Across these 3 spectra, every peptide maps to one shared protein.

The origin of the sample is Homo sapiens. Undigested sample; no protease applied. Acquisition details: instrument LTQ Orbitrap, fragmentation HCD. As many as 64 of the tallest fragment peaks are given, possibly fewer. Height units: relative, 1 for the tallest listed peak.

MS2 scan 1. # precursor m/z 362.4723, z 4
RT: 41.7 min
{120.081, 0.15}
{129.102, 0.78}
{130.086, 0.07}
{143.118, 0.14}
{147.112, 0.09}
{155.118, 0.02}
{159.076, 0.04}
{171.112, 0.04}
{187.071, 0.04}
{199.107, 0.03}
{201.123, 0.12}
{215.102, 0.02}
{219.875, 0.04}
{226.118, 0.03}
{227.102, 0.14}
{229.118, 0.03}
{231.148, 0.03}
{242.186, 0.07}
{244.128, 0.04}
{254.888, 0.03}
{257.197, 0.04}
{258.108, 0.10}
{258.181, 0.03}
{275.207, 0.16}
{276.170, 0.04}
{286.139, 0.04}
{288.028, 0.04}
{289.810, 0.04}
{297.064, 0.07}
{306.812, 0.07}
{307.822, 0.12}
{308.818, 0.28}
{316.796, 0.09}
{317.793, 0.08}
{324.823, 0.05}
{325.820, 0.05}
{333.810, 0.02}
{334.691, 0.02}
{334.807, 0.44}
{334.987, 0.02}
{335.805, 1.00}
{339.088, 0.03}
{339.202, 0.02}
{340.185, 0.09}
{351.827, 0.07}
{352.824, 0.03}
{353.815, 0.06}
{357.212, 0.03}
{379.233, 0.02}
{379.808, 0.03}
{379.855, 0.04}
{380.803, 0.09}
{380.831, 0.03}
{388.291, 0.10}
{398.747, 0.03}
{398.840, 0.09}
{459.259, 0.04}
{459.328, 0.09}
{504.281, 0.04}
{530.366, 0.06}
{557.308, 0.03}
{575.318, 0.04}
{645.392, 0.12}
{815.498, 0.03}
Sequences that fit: {"KDLFKAVDAALKK": "99%"}
Identified fragments: y1-H2O at 129.102; y2 at 275.207; imm(F) at 120.081; b2-NH3 at 227.102; y6 at 645.392; y3 at 388.291; int DAA at 258.108; b3-NH3 at 340.185; y4 at 459.328; y1 at 147.112; y1-NH3 at 130.086; y5 at 530.366; b2 at 244.128; b4 at 504.281; y2-H2O at 257.197; b8^2+ at 459.259; int AVD at 286.139; b3 at 357.212; y8 at 815.498; b2-H2O at 226.118; y2-NH3 at 258.181; b3-H2O at 339.202

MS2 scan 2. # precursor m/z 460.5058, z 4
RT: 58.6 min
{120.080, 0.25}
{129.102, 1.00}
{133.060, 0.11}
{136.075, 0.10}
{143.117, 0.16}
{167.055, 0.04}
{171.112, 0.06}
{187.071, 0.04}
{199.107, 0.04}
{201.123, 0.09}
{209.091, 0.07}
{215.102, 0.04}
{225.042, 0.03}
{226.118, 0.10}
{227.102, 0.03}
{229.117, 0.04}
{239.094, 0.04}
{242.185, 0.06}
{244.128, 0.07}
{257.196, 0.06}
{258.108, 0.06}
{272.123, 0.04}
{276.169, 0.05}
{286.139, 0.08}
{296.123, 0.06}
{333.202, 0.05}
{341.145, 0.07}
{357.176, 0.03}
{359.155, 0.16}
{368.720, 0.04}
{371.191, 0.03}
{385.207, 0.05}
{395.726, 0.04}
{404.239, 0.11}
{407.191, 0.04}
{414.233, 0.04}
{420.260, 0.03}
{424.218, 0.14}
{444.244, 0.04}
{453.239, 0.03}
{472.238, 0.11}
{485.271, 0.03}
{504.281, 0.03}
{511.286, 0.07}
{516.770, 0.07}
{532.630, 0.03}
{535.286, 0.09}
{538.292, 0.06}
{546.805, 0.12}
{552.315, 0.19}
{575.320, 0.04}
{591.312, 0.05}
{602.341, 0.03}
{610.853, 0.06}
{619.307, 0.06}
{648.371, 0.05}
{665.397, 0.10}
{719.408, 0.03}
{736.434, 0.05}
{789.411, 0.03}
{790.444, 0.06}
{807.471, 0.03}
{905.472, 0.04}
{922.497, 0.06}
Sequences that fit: {"DKDLFKAVDAALKKYN": "98%"}
Identified fragments: imm(F) at 120.080; y4 at 552.315; int AV-CO at 143.117; b3 at 359.155; y3 at 424.218; y10^2+ at 546.805; y1 at 133.060; b4 at 472.238; y7^2+ at 404.239; b2-H2O at 226.118; y5 at 665.397; imm(Y) at 136.075; int DL-CO at 201.123; y4-NH3 at 535.286; int AVD at 286.139; b3-H2O at 341.145; y9^2+ at 511.286; b2 at 244.128; b9^2+ at 516.770; int AV at 171.112; y11^2+ at 610.853; b5 at 619.307; y2 at 296.123; y8 at 922.497; int DAA at 258.108; int LK at 242.185; y7-NH3 at 790.444; y10-NH3^2+ at 538.292; int KK at 257.196; y5-NH3 at 648.371; int FK at 276.169; a5 at 591.312; y5^2+ at 333.202; y6 at 736.434; y7-NH3^2+ at 395.726; int DL at 229.117; y6^2+ at 368.720; y8-NH3 at 905.472; a4 at 444.244; y3-NH3 at 407.191; int VD at 215.102; int DA at 187.071; int KAVD at 414.233; y14^3+ at 532.630; int DAAL at 371.191; b2-NH3 at 227.102; int AVDA at 357.176; int KKY at 420.260; y8-NH3^2+ at 453.239; y6-NH3 at 719.408; y11-NH3^2+ at 602.341; y7 at 807.471; int KDLF at 504.281

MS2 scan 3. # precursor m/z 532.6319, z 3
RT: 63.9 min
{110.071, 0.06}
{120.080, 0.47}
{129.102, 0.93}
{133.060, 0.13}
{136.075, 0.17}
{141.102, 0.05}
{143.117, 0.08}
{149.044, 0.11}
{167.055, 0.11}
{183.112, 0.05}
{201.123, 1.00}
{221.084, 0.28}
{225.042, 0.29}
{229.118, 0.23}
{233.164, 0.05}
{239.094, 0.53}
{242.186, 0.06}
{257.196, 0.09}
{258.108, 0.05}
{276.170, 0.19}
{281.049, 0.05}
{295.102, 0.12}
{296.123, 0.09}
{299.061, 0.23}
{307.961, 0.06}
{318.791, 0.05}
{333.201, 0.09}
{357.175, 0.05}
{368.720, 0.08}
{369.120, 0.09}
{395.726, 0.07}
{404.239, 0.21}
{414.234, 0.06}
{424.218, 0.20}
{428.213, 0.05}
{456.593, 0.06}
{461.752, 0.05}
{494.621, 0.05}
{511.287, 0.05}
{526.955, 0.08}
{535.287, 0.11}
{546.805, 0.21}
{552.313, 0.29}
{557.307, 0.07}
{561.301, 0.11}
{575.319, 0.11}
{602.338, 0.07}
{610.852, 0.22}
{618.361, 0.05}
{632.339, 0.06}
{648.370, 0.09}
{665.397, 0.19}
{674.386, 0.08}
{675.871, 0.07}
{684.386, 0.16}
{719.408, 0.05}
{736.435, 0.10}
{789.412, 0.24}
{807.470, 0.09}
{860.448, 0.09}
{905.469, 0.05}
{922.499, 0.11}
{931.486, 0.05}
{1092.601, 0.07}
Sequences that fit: {"DLFKAVDAALKKYN": "99%"}
Identified fragments: a2 at 201.123; imm(F) at 120.080; y4 at 552.313; b7 at 789.412; b2 at 229.118; y11^2+ at 610.852; y10^2+ at 546.805; y7^2+ at 404.239; y3 at 424.218; int FK at 276.170; y5 at 665.397; imm(Y) at 136.075; y12^2+ at 684.386; y1 at 133.060; y4-NH3 at 535.287; b5 at 575.319; y8 at 922.499; y6 at 736.435; y2 at 296.123; y7 at 807.470; int KK at 257.196; y5-NH3 at 648.370; y5^2+ at 333.201; b8 at 860.448; y6^2+ at 368.720; prec-NH3^3+ at 526.955; b6 at 674.386; y12-NH3^2+ at 675.871; y10 at 1092.601; y7-NH3^2+ at 395.726; b5-H2O at 557.307; y11-NH3^2+ at 602.338; y12^3+ at 456.593; int LK at 242.186; int KAVD at 414.234; y8-NH3 at 905.469; y8^2+ at 461.752; int DAA at 258.108; b9 at 931.486; y6-NH3 at 719.408; y9^2+ at 511.287; int AVDA at 357.175

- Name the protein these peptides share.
  Kininogen-1 (KNG1, P01042).

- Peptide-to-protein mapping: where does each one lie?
  DKDLFKAVDAALKKYN (30-45), KDLFKAVDAALKK (31-43), DLFKAVDAALKKYN (32-45).

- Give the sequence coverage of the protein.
  Residues covered: 16; residues in the protein: 644; coverage: 2%.